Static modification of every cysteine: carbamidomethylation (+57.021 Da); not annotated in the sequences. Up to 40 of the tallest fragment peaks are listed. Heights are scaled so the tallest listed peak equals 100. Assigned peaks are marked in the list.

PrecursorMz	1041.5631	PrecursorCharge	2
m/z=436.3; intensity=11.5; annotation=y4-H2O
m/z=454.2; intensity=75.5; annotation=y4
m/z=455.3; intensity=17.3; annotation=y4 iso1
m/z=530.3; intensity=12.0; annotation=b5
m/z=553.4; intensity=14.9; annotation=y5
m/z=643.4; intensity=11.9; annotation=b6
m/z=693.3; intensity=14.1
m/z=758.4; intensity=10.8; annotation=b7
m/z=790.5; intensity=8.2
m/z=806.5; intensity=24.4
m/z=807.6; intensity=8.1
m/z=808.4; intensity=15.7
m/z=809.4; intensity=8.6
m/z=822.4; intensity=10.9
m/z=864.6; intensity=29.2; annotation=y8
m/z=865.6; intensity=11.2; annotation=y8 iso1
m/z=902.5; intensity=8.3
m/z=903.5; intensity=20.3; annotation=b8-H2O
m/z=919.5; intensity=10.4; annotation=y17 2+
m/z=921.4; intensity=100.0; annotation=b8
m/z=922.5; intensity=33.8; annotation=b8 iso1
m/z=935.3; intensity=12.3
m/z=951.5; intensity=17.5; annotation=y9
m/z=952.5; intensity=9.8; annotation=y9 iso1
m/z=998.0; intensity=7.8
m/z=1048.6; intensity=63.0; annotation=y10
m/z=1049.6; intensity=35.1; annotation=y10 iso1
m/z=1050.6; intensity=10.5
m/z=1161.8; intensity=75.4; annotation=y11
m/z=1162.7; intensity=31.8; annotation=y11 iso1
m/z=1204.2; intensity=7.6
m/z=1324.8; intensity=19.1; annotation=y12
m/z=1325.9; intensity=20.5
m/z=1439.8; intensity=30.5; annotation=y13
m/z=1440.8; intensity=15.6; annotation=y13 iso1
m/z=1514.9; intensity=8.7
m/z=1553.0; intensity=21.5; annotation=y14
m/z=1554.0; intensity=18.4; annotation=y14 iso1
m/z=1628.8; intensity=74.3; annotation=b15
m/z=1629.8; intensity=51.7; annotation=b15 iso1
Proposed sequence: MIDAVIDYLPSPVDVPPIK
Certainty: 99%
Chemical formula: C97H156N20O28S
Calculated monoisotopic mass: 2081.1119 Da
Error: -0.1 ppm
Cleavages seen: 10 of 18
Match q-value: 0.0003
Measured neutral mass: 2081.112 Da

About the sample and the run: Species in the dataset: Mesomycoplasma hyopneumoniae 232 and Mycoplasma feriruminatoris. Whole-proteome label-free shotgun comparison of a slow-growing mycoplasma (M. hyopneumoniae) and a fast-growing one (M. feriruminatoris) to study proteome features linked to growth rate. Cells of each species were grown in their own medium, lysed with urea or SDS buffer, with two biological replicates per condition and species. Sample details: strain: 232; material: cells; medium: Hayflick medium without glucose with 0.5% sodium pyruvate; time: 48 h growth. Proteins were subjected to digestion with trypsin. For these measurements the instrument was LTQ Orbitrap Velos and fragmentation was done by CID. Low-resolution MS/MS; allow 0.5 m/z on fragment masses.